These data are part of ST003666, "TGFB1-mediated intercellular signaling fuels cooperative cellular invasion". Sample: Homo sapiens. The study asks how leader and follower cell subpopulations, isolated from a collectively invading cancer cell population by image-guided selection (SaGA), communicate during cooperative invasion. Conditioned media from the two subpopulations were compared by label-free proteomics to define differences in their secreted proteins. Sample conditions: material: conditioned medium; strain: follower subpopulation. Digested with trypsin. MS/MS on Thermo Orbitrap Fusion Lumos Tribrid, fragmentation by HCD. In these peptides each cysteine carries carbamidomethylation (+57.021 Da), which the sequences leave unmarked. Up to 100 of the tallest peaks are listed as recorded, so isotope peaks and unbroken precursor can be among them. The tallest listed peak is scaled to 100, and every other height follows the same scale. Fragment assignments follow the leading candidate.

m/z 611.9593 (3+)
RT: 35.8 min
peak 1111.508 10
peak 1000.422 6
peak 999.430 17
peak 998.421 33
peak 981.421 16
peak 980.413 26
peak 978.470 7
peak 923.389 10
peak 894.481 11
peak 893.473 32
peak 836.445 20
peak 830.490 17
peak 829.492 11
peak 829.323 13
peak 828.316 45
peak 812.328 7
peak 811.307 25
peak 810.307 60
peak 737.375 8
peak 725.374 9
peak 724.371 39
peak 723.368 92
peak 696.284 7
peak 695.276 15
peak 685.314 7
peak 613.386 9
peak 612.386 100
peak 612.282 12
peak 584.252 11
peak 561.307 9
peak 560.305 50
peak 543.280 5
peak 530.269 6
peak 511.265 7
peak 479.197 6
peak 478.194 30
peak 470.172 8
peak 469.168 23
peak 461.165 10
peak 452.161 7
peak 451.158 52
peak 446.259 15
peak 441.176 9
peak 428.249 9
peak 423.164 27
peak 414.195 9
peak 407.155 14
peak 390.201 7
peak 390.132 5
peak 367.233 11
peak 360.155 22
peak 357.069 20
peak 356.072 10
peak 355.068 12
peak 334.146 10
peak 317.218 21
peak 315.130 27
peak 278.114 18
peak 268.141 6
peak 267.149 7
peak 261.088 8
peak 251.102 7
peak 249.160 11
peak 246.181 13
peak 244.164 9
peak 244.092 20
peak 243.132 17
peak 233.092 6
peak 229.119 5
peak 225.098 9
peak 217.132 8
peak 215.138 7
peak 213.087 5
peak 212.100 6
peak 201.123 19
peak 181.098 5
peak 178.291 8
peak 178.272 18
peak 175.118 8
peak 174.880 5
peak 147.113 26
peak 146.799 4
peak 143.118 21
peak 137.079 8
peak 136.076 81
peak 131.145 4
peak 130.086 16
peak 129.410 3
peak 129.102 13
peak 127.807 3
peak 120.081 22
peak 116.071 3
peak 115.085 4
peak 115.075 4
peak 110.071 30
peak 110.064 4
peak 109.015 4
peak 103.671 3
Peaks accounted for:
* 110.071 = Imm-H
* 120.081 = Imm-F
* 129.102 = y1-H2O
* 130.086 = y1-NH3
* 136.076 = Imm-Y
* 137.079 = Imm-Y M+1
* 147.113 = y1
* 201.123 = internal DL-CO
* 225.098 = internal SH
* 229.119 = internal DL
* 244.092 = internal NE
* 246.181 = y2
* 278.114 = internal YN
* 315.130 = internal NEA
* 317.218 = y3
* 360.155 = internal PFD
* 407.155 = internal YNE
* 414.195 = internal NEAV
* 428.249 = y4-H2O
* 441.176 = a4
* 446.259 = y4
* 451.158 = b4-H2O
* 452.161 = b4-H2O M+1
* 469.168 = b4
* 470.172 = b4 M+1
* 478.194 = internal YNEA
* 479.197 = internal YNEA M+1
* 543.280 = y5-NH3
* 560.305 = y5
* 561.307 = y5 M+1
* 695.276 = b6-H2O
* 696.284 = b6-H2O M+1
* 723.368 = y6
* 724.371 = y6 M+1
* 725.374 = y6 M+2
* 810.307 = b7-H2O
* 811.307 = b7-H2O M+1
* 828.316 = b7
* 829.323 = b7 M+1
* 836.445 = y7
* 893.473 = y8
* 894.481 = y8 M+1
* 923.389 = b8-H2O
* 980.413 = b9-H2O
* 981.421 = b9-H2O M+1
* 998.421 = b9
* 999.430 = b9 M+1
* 1111.508 = b10
Hits: {"EDSHPFDLGLYNEAVK": "firm, 99%"}
Monoisotopic mass: 1832.8581 Da | Mass error: -1.1 ppm | Share of listed intensity explained: 67% | Cleavages seen: 10 of 15 | Residues whose order the peaks leave open: E1-H4, P5-D7